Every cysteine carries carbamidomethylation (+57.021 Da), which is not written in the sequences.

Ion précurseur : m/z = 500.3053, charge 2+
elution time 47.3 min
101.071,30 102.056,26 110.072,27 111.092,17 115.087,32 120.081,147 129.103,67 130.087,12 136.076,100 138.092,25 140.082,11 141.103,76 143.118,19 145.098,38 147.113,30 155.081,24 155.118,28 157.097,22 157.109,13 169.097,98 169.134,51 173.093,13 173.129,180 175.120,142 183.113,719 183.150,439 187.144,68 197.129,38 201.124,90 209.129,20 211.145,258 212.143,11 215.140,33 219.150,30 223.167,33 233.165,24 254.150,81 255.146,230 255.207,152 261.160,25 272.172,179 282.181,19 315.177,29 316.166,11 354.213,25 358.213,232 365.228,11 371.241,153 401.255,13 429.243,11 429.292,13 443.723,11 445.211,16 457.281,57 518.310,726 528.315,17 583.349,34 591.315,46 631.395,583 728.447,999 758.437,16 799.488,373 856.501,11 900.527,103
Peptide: VTAPLFVPR
Confidence: secure, 99%
PTMs: none; Molecular formula: C48H78N12O11; Theoretical neutral mass: 998.5913 Da; Share of listed intensity explained: 72%; Neutral mass: 998.596 Da; Residues the ladder does not order: A3-P4
Fragment ions:
101.071,30[unknown] 102.056,26[unknown] 110.072,27[unknown] 111.092,17[unknown] 115.087,32[unknown] 120.081,147[imm F] 129.103,67[unknown] 130.087,12[unknown] 136.076,100[unknown] 138.092,25[unknown] 140.082,11[unknown] 141.103,76[int(AP-28)] 143.118,19[unknown] 145.098,38[int(TA-28)] 147.113,30[unknown] 155.081,24[int(TA-18)] 155.118,28[unknown] 157.097,22[unknown] 157.109,13[y1-18] 169.097,98[int(AP)] 169.134,51[int(VP-28)] 173.093,13[int(TA)] 173.129,180[a2] 175.120,142[y1] 183.113,719[b2-18] 183.150,439[int(PL-28)] 187.144,68[unknown] 197.129,38[int(VP)] 201.124,90[b2] 209.129,20[unknown] 211.145,258[int(PL)] 212.143,11[unknown] 215.140,33[unknown] 219.150,30[unknown] 223.167,33[unknown] 233.165,24[int(LF-28)] 254.150,81[b3-18] 255.146,230[y2-17] 255.207,152[unknown] 261.160,25[int(LF)] 272.172,179[y2] 282.181,19[int(APL)] 315.177,29[unknown] 316.166,11[unknown] 354.213,25[y3-17] 358.213,232[int(PLF)] 365.228,11[unknown] 371.241,153[y3] 401.255,13[unknown] 429.243,11[unknown] 429.292,13[unknown] 443.723,11[unknown] 445.211,16[unknown] 457.281,57[int(PLFV)] 518.310,726[y4] 528.315,17[unknown] 583.349,34[unknown] 591.315,46[unknown] 631.395,583[y5] 728.447,999[unknown] 758.437,16[unknown] 799.488,373[y7] 856.501,11[unknown] 900.527,103[y8]

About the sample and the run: Sample conditions: material: cell pellet. The proteins had been digested by trypsin. The data come from Q Exactive.